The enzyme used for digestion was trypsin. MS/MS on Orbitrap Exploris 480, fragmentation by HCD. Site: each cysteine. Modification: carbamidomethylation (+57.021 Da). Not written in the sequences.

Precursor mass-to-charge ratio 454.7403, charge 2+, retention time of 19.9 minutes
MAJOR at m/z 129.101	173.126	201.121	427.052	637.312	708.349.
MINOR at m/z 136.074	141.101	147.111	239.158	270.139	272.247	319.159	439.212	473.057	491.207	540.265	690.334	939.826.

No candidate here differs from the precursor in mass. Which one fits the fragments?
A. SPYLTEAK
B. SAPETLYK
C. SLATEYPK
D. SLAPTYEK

D. The matched b and y ions number 1 for A, 1 for B, 5 for C and 7 for D.

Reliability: 0.99
Ions assigned: 129.101 -> y1-H2O+ | 136.074 -> imm Y | 147.111 -> y1+ | 173.126 -> a2+ | 201.121 -> b2+ | 270.139 -> int(APT) | 319.159 -> y5++ | 439.212 -> y3+ | 491.207 -> int(PTYE) | 540.265 -> y4+ | 637.312 -> y5+ | 690.334 -> y6-H2O+ | 708.349 -> y6+